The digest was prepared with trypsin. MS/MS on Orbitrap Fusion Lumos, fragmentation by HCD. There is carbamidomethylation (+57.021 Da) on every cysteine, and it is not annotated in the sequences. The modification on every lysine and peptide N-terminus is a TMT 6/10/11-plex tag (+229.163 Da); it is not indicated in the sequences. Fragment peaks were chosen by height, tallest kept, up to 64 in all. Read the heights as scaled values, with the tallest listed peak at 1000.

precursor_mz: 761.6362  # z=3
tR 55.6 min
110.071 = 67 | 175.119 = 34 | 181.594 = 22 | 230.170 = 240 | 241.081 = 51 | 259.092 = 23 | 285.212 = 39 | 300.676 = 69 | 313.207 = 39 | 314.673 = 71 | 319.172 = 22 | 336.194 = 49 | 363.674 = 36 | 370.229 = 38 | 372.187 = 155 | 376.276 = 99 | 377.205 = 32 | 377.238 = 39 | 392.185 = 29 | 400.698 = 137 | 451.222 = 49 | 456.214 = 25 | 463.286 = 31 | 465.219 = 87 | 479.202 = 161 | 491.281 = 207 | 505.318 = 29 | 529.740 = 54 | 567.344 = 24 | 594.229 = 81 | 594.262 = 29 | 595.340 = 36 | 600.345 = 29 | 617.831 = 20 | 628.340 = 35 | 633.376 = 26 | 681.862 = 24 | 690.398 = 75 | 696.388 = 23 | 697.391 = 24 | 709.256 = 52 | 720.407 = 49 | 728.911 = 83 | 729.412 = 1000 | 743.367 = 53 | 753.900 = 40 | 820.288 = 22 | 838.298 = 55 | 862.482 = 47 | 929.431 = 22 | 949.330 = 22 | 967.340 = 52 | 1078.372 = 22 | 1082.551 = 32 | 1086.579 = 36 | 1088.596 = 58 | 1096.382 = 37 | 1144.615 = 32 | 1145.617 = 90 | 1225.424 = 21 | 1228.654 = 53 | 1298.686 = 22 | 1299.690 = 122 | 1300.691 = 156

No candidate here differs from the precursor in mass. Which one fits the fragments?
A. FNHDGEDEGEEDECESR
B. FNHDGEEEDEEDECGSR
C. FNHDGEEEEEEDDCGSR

Answer: C

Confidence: confident, 99%
Peaks accounted for: 110.071 is imm H | 175.119 is y1+ | 230.170 is whole tag | 314.673 is b3++ | 319.172 is y3+ | 363.674 is b4-NH3++ | 372.187 is b4++ | 377.238 is b1+ | 392.185 is b5-NH3++ | 400.698 is b5++ | 456.214 is b6-H2O++ | 463.286 is a2+ | 465.219 is b6++ | 479.202 is y4+ | 491.281 is b2+ | 529.740 is b7++ | 594.229 is y5+ | 594.262 is b8++ | 600.345 is a3+ | 628.340 is b3+ | 709.256 is y6+ | 743.367 is b4+ | 820.288 is y7-H2O+ | 838.298 is y7+ | 929.431 is b6+ | 949.330 is y8-H2O+ | 967.340 is y8+ | 1078.372 is y9-H2O+ | 1096.382 is y9+ | 1225.424 is y10+
Likely also present: M(ox)GPGATAGGAEK (2+, m/z 760.91): 376.276 is y1+ | 505.318 is y2+ | 633.376 is y4+ | 690.398 is y5+ | 862.482 is y7+ | 1144.615 is y11+